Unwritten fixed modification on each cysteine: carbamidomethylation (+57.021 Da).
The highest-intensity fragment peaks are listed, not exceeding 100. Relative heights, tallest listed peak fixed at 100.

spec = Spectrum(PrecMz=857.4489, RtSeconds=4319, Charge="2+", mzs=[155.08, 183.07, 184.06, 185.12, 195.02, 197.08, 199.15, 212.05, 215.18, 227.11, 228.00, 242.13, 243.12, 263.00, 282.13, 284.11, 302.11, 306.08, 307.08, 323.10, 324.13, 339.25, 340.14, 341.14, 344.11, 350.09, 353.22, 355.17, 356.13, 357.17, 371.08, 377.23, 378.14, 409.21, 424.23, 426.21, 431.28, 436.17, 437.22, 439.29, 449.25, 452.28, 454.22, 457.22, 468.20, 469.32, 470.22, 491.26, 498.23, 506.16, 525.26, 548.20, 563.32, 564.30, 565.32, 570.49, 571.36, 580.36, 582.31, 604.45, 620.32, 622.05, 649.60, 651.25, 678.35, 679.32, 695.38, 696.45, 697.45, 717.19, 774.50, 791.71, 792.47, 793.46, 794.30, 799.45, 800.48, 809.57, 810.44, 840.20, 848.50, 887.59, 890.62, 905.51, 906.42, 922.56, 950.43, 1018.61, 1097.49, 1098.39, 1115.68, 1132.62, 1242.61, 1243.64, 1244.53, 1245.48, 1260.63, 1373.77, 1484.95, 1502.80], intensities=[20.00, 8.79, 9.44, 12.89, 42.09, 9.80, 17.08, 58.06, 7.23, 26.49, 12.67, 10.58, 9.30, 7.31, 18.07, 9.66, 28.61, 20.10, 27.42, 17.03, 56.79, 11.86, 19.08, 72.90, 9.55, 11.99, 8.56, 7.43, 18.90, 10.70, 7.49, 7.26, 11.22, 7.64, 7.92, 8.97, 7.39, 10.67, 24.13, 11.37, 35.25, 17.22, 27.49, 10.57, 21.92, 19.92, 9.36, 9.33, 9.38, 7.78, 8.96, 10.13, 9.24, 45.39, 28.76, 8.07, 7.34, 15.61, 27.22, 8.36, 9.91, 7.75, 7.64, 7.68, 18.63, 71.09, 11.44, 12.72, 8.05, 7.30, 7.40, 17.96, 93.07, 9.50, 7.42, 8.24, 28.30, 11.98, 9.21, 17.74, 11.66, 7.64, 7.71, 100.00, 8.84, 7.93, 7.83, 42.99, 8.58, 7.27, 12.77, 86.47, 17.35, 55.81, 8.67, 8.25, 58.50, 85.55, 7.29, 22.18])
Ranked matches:
1. NPELQNLLLDDFFK(+8.01) (very high)
Modifications: a heavy SILAC label on K14
Share of listed intensity explained: 63%
Cleavages seen: 13 of 13
Protein match: 6-phosphogluconate dehydrogenase, decarboxylating (PGD, P52209)
Protein positions: 383-396
Precursor neutral mass: 1712.883 Da
Matched peaks:
155.08  y1
184.06  a2
195.02  b2-NH3
212.05  b2
284.11  y2-H2O
302.11  y2
323.10  b3-H2O
324.13  b3-NH3
341.14  b3
426.21  a4
431.28  y3-H2O
436.17  b4-H2O
437.22  b4-NH3
449.25  y3
454.22  b4
564.30  y4
582.31  b5
622.05  y10-H2O++
678.35  b6-H2O
679.32  y5
696.45  b6
774.50  y6-H2O
792.47  y6
793.46  y6 iso1
800.48  y13++
809.57  b7
848.50  p-H2O++
887.59  y7-H2O
905.51  y7
906.42  y7 iso1
922.56  b8
1018.61  y8
1132.62  y9
1243.64  y10-NH3
1244.53  y10-NH3 iso1
1260.63  y10
1373.77  y11
1502.80  y12

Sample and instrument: Derived from Homo sapiens. The protease here was trypsin. How were the spectra acquired? On Orbitrap Ascend, using HCD. Fragment m/z values are accurate only to about 0.5.